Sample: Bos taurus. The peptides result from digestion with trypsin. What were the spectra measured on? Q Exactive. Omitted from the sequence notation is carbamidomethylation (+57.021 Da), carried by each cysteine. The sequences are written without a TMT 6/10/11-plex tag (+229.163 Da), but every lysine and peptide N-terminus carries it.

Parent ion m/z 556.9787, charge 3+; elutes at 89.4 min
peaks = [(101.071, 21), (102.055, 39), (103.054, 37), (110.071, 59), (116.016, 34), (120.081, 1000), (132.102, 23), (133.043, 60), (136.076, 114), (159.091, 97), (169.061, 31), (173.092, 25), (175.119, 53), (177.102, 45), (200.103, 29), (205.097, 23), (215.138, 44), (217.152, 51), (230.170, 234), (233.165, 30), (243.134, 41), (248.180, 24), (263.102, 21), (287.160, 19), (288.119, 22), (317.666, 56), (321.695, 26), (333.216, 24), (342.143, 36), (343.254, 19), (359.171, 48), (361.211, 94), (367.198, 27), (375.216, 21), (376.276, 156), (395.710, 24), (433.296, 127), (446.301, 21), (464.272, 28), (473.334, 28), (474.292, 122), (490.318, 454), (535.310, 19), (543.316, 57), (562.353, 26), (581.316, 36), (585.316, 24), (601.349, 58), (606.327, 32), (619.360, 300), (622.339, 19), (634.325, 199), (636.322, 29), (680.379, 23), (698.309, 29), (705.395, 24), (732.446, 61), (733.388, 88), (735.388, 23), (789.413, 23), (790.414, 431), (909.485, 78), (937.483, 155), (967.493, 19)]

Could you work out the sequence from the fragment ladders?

The precursor's neutral mass is 1667.914 Da, given m/z 556.9787 and charge 3+.

y series from the C-terminal end, starting value H2O + H+ (19.018):
y1 376.276: +357.258 = K(+229.16)
y2 433.296: +57.020 = G
y3 490.318: +57.022 = G
y4 619.360: +129.042 = E
y5 732.446: +113.086 = L/I
Going from the last y ion to the whole peptide (MH+): 936.48 = a gap, not read here

b fragments, read from the N-terminus, starting with one proton (1.007):
b1 361.211: +360.204 = M with the terminal +229.16
b2 474.292: +113.081 = L/I
b3 634.325: +160.033 = C(+57.02)
b4 733.388: +99.063 = V
b5 790.414: +57.026 = G
b6 937.483: +147.069 = F

For the matched peptide, MICVGFLEGGK, the calculated mass is 1667.914 Da. Caveat: nothing in these steps tells L from I.

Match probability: 0.99
Identified fragments:
102.055 → Imm-E
120.081 → Imm-F
133.043 → Imm-C(cam)
177.102 → int(GF-28)
205.097 → int(GF)
215.138 → int(LE-28)
217.152 → y2(2+)
230.170 → tag ion
243.134 → int(LE)
333.216 → a1
361.211 → b1
376.276 → y1
433.296 → y2
446.301 → a2
474.292 → b2
490.318 → y3
601.349 → y4-18
606.327 → a3
619.360 → y4
634.325 → b3
705.395 → a4
732.446 → y5
733.388 → b4
790.414 → b5
909.485 → a6
937.483 → b6